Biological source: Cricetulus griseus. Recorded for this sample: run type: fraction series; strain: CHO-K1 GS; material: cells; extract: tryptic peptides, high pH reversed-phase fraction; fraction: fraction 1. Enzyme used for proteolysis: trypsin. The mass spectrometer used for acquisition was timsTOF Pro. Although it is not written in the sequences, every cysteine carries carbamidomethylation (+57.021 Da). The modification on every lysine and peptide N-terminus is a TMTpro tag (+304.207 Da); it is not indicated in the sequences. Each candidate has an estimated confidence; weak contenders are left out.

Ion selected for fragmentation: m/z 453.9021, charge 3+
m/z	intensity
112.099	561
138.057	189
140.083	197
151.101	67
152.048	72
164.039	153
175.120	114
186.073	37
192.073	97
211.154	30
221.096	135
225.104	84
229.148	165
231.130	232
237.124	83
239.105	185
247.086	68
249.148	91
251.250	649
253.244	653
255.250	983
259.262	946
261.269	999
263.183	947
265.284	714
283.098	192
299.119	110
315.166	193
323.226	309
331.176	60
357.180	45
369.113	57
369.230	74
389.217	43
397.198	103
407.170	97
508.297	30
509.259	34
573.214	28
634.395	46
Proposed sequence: NADDDRPPR (90%)
PTMs: only the fixed ones
Error: -1.4 ppm
Intensity explained: 2%
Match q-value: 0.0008
Species: Cricetulus griseus
Residues whose order the peaks leave open: N1-R6
Assigned peaks:
175.12  y_1
369.23  y_3
508.30  y_4-NH3